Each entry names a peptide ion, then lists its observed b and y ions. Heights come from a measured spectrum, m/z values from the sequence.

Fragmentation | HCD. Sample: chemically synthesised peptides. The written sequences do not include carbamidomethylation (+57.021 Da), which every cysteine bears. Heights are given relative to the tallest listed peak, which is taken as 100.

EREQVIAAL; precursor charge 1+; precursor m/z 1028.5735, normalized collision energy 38
286.1510	56	b2
415.1936	100	b3
543.2521	46	b4
642.3206	38	b5
755.4046	23	b6
826.4418	50	b7
897.4789	63	b8
899.5309	70	y8

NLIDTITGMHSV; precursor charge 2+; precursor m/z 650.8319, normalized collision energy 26
228.1343	60	b2
341.2183	25	b3
342.1772	10	y3
530.2391	16	y5
557.2930	10	b5
631.2868	37	y6
744.3709	14	y7
845.4186	23	y8
960.4455	100	y9
1073.5295	88	y10

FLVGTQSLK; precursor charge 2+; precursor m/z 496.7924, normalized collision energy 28
147.1128	2	y1
260.1969	1	y2
261.1598	43	b2
347.2289	3	y3
360.2282	2	b3
366.7162	4	y7++
417.2496	1	b4
423.2582	1	y8++
475.2875	2	y4
576.3351	5	y5
633.3566	45	y6
732.4250	100	y7
845.5091	9	y8

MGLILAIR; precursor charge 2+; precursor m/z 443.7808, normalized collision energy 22
175.1190	6	y1
189.0692	34	b2
288.2030	6	y2
293.2078	3	y5++
302.1533	59	b3
349.7498	7	y6++
359.2401	31	y3
415.2374	17	b4
472.3242	100	y4
528.3214	4	b5
585.4083	71	y5
599.3585	2	b6
698.4923	21	y6
755.5138	67	y7

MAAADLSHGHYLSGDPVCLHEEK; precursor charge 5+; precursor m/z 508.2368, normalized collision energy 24
147.1128	6	y1
203.0849	32	b2
271.6321	2	y4++
274.1220	8	b3
276.1554	11	y2
331.1520	2	b10+++
337.8358	4	y8+++
376.1781	1	y9+++
385.5064	7	b11+++
395.1852	3	y10+++
405.1980	3	y3
408.1895	8	y6++
423.2011	12	b12+++
424.1959	3	y11+++
452.2118	2	b13+++
457.7237	2	y7++
460.1860	5	b5
471.2190	2	b14+++
496.2244	17	b10++
506.2500	100	y8++
516.2451	6	y13+++
541.9122	2	b16+++
542.2569	13	y4
563.7635	8	y9++
577.7560	16	b11++
580.9385	4	y15+++
592.2742	17	y10++
626.6248	6	y16+++
635.7902	48	y11++
655.3409	7	y5
655.6355	9	y17+++
692.3323	9	y12++
693.3302	9	y18+++
731.6725	20	y19+++
755.3516	29	y20+++
763.8383	12	b15++
779.0306	3	y21+++
812.3646	4	b16++
815.3716	19	y6
1011.4928	5	y8

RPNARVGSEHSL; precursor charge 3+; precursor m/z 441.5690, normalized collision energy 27
110.0706	21	imm(H)
132.1019	6	y1
219.1339	32	y2
254.1611	1	b2
298.1748	4	b5++
356.1928	3	y3
368.2041	1	b3
419.7357	2	b8++
484.2570	94	b9++
552.7865	100	b10++
583.7993	5	y11++
596.3025	13	b11++
629.2889	3	y6
728.3574	2	y7

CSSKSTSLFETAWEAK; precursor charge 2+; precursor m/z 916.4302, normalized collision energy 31
147.1128	82	y1
218.1499	64	y2
248.0699	19	b2
335.1020	35	b3
347.1925	17	y3
463.1969	18	b4
533.2719	46	y4
550.2290	17	b5
604.3090	18	y5
705.3566	39	y6
749.3828	14	y13++
792.8989	46	y14++
834.3992	33	y7
851.3928	37	b8
981.4677	67	y8
1094.5516	19	y9
1181.5837	41	y10
1282.6313	55	y11
1299.5885	36	b12
1369.6635	100	y12

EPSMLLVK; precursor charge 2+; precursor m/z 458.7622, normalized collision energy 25
147.1128	56	y1
227.1026	1	b2
246.1812	55	y2
302.1985	1	y5++
345.7146	15	y6++
359.2653	69	y3
394.2409	17	y7++
472.3493	87	y4
558.2592	1	b5
603.3898	22	y5
671.3433	1	b6
690.4219	100	y6
787.4746	2	y7

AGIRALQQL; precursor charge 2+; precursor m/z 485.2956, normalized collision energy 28
129.0659	5	b2
132.1019	13	y1
235.1477	1	b5++
242.1499	26	b3
260.1605	12	y2
291.6897	5	b6++
355.7190	29	b7++
388.2191	2	y3
398.2510	8	b4
419.7483	11	b8++
469.2881	9	b5
572.3402	1	y5
582.3722	62	b6
710.4308	100	b7
728.4413	5	y6
838.4894	25	b8
841.5254	1	y7
898.5469	1	y8

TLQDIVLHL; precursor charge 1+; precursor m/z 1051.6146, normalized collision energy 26
269.1608	61	y2
382.2449	52	y3
458.2245	14	b4
481.3133	31	y4
571.3086	34	b5
594.3973	28	y5
670.3770	75	b6
709.4243	14	y6
783.4611	31	b7
920.5200	100	b8

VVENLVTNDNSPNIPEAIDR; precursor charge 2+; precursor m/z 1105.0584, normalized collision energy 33
175.1190	18	y1
199.1441	8	b2
290.1459	9	y2
328.1867	4	b3
403.2299	6	y3
442.2296	10	b4
474.2671	11	y4
555.3137	22	b5
603.3097	2	y5
654.3821	5	b6
700.3624	100	y6
813.4465	6	y7
927.4894	1	y8
1024.5422	33	y9
1111.5742	9	y10
1185.5746	2	b11
1225.6172	15	y11
1340.6440	9	y12
1454.6870	14	y13
1555.7347	37	y14
1654.8031	13	y15
1767.8872	2	y16

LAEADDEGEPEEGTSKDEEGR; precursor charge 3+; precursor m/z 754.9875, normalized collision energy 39
175.1190	15	y1
181.0951	2	y3++
185.1284	87	b2
232.1404	37	y2
314.1711	22	b3
361.1830	22	y3
385.2082	2	b4
410.6934	3	y7++
489.7280	7	y9++
490.2256	51	y4
500.2351	2	b5
554.2493	15	y10++
605.2526	33	y5
618.7706	10	y11++
667.2969	100	y12++
733.3475	16	y6
760.3290	7	y14++
820.3795	31	y7
824.8503	4	y15++
882.3638	3	y16++
921.4272	15	y8
978.4487	59	y9
1107.4912	33	y10
1236.5338	17	y11
1333.5867	86	y12
1519.6506	7	y14